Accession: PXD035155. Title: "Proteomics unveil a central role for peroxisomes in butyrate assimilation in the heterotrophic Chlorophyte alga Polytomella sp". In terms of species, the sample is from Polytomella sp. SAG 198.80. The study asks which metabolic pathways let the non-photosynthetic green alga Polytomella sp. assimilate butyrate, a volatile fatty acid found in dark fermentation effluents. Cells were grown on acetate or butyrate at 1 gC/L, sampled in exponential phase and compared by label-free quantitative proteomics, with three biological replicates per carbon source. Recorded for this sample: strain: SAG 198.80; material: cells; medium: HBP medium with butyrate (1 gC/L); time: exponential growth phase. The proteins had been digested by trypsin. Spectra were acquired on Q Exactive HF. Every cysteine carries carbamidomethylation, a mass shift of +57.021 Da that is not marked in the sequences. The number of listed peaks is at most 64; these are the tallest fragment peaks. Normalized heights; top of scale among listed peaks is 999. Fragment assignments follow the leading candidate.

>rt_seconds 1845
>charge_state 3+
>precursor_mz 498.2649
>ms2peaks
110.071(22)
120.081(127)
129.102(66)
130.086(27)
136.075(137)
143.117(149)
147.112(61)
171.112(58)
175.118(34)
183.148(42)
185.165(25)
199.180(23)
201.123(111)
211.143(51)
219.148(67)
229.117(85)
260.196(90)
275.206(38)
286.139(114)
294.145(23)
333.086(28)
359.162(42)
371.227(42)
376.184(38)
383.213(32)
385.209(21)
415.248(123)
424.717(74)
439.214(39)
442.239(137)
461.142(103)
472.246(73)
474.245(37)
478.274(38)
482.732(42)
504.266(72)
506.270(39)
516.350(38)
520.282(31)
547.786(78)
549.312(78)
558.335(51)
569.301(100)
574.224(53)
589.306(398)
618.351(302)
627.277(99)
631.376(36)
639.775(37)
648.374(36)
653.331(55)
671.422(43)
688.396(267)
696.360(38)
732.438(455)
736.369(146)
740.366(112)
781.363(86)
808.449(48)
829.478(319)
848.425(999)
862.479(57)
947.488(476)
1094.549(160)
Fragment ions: [(848.425, "y7"), (947.488, "y8"), (688.396, "y6"), (1094.549, "y9"), (143.117, "a2"), (120.081, "F immonium"), (286.139, "b3"), (201.123, "int. LD-CO"), (461.142, "int. CGDQ"), (229.117, "int. LD"), (547.786, "y9++"), (424.717, "y7++"), (129.102, "y1-H2O"), (147.112, "y1"), (171.112, "b2"), (653.331, "y11-NH3++"), (376.184, "int. DLF"), (516.350, "y4"), (275.206, "y2"), (474.245, "y8++"), (631.376, "y5"), (333.086, "int. CGD"), (130.086, "y1-NH3")]
Peptide call: GLDLFVCGDQIKK (0.99)
Elemental formula: C66H109N17O20S | Calculated monoisotopic mass: 1491.7756 Da | Mass error: -1.8 ppm | Share of listed intensity explained: 47% | Cleavages seen: 10 of 12 | Precursor neutral mass: 1491.773 Da